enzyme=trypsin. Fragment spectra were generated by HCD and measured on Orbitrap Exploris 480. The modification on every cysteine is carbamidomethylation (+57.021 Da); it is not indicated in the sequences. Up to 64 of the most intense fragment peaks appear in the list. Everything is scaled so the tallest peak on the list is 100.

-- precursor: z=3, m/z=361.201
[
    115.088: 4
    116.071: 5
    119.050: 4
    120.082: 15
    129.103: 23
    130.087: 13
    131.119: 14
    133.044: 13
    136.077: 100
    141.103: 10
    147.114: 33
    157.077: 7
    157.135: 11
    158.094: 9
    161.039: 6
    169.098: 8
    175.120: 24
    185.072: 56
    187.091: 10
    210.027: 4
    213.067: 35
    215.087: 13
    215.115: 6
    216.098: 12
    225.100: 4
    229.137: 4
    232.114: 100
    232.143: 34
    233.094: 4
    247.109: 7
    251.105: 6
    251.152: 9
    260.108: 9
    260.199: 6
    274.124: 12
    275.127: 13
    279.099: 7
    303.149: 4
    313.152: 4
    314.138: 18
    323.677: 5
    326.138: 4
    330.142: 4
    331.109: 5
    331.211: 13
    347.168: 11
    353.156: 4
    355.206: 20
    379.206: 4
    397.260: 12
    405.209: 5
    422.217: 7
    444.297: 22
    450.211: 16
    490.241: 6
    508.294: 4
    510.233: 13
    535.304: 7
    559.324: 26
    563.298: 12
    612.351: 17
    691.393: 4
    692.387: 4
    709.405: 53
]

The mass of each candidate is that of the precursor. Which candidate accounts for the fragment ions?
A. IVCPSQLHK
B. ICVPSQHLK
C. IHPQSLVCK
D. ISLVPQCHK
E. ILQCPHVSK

ICVPSQHLK, candidate B.

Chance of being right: 0.99
Peaks accounted for:
129.103,y1-18
130.087,y1-17
133.044,immonium C(cam)
147.114,y1
260.199,y2
274.124,b2
355.206,y6(2+)
397.260,y3
508.294,y4-17
612.351,y5
691.393,y6-18
709.405,y6